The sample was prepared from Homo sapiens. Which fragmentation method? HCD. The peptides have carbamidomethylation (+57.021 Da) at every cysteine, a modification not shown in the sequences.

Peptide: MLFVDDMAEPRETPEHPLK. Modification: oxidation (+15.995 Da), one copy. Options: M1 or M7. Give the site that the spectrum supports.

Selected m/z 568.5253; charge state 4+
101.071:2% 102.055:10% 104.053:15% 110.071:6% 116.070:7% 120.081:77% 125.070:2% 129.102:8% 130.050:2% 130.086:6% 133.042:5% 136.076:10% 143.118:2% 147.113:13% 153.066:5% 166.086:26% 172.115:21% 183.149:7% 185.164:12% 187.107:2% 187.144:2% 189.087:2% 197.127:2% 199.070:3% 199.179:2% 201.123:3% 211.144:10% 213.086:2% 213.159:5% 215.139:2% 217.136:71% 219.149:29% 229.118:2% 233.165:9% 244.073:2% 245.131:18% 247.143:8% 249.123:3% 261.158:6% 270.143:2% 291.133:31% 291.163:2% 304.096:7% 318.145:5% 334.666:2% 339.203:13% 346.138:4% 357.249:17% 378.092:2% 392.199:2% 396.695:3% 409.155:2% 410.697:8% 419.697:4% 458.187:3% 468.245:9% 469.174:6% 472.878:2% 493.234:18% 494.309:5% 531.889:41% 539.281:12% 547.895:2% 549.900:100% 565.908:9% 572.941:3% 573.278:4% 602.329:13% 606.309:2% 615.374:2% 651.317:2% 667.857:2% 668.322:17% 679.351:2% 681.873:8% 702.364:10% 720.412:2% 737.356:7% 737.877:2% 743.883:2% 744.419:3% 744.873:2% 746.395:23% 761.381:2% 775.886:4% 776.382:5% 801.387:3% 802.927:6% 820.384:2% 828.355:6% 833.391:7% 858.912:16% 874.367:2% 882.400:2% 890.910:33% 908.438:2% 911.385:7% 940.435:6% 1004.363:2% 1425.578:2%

b2+ at 245.131, y14++ at 833.391 and y15++ at 890.910 can be matched with the modification on M7, but not with it on M1. The modification is placed on M7, which gives MLFVDDM(+15.99)AEPRETPEHPLK.

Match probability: 0.99
Annotated peaks: immonium E 102.055; immonium M 104.053; immonium H 110.071; immonium F 120.081; y1-H2O+ 129.102; y1-NH3+ 130.086; y1+ 147.113; a2+ 217.136; b2+ 245.131; y3+ 357.249; b3+ 392.199; y4+ 494.309; y10++ 602.329; y12++ 702.364; y6+ 720.412; y13-CH4SO++ 743.883; y13++ 775.886; y13++ iso1 776.382; y14++ 833.391; y15-CH4SO++ 858.912; y15-NH3++ 882.400; y15++ 890.910; y16++ 940.435